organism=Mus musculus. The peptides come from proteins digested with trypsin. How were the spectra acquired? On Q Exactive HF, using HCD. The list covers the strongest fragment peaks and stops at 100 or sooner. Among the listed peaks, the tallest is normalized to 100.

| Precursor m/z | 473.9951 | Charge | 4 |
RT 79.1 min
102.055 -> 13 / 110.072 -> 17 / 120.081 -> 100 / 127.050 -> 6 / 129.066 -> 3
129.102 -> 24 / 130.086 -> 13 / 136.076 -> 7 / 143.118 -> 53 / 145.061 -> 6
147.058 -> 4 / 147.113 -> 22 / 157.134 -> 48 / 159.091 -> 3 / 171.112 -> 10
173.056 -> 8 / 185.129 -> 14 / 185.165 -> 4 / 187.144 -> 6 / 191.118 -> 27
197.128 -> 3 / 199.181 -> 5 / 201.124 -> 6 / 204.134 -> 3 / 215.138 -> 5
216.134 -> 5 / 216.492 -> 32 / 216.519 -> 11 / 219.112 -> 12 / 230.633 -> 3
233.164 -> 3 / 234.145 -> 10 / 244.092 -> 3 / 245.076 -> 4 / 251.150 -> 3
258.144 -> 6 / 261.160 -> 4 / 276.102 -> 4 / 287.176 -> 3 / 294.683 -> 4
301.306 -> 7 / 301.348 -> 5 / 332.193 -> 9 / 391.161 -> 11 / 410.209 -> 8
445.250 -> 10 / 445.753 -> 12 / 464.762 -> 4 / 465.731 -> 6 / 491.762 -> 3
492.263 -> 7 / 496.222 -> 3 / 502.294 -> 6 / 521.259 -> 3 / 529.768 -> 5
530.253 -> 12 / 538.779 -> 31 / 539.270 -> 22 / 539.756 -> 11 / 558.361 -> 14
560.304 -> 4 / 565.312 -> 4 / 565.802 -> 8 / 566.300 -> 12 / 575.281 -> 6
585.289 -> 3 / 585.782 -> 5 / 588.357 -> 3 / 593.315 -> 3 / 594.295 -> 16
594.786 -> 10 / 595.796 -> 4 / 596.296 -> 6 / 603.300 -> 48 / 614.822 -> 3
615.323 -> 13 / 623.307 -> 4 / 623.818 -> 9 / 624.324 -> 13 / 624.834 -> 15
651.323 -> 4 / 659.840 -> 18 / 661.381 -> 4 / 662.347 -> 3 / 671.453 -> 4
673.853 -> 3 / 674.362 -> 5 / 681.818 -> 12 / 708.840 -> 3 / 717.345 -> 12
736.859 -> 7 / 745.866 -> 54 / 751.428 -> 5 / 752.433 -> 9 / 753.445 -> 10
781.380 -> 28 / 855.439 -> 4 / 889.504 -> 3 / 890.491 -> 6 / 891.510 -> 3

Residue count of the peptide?
A total of 16 residues.

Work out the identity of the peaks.
147.113 [y1], 588.357 [y4], 294.683 [y4(2+)], 538.779 [y8(2+)], 603.300 [y9(2+)], 659.840 [y10(2+)], 745.866 [y12(2+)], 781.380 [y13(2+)], 521.259 [y13(3+)], 185.129 [b2], 332.193 [b3], 575.281 [b6], 129.102 [y1-H2O], 130.086 [y1-NH3], 258.144 [y2-H2O], 529.768 [y8-H2O(2+)], 594.295 [y9-H2O(2+)], 594.786 [y9-NH3(2+)], 651.323 [y10-NH3(2+)], 708.840 [y11-NH3(2+)], 736.859 [y12-H2O(2+)], 157.134 [a2], 129.066 [internal-AG], 145.061 [internal-GD-CO], 173.056 [internal-GD], 191.118 [internal-FA-CO], 219.112 [internal-FA], 233.164 [internal-LF-CO], 244.092 [internal-AGD], 261.160 [internal-LF], 391.161 [internal-FAGD], 102.055 [imm. E], 120.081 [imm. F]

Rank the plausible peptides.
ALFAGDIEEMVERREK, probability 99%